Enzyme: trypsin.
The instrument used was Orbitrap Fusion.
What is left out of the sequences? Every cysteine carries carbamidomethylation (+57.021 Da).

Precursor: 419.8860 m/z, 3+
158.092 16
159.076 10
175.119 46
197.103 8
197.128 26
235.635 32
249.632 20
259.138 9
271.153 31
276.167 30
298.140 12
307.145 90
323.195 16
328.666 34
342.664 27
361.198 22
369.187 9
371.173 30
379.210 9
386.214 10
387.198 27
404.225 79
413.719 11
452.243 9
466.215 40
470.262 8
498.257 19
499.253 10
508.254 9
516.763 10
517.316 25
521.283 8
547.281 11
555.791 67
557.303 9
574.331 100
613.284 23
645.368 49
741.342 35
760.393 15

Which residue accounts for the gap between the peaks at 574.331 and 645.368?
Here the gap is 71.037, a match for alanine (A) with its residue mass of 71.037.

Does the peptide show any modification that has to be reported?
Nope.

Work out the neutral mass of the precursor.
1256.636 Da, which is the difference m/z − 1.00728 multiplied by 3.

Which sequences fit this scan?
#1 FGRHDAGLQTR (99%)

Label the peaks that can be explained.
y1-17 158.09
y1 175.12
b4^2+ 249.63
y2-17 259.14
y2 276.17
b5-18^2+ 298.14
b5^2+ 307.15
b6^2+ 342.66
b3 361.20
b7^2+ 371.17
y3-18 386.21
y3-17 387.20
y3 404.23
internal GRHD 466.22
a4 470.26
b4 498.26
y10-17^2+ 547.28
y10^2+ 555.79
y5-17 557.30
y5 574.33
b5 613.28
y6 645.37
b7 741.34
y7 760.39

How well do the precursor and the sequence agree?
Compared with the calculated m/z (419.8864), the error amounts to -1.0 ppm.

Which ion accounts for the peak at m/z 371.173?
The ion b7^2+ gives the peak at m/z 371.173; it corresponds to the first 7 residues (FGRHDAG), charge 2+.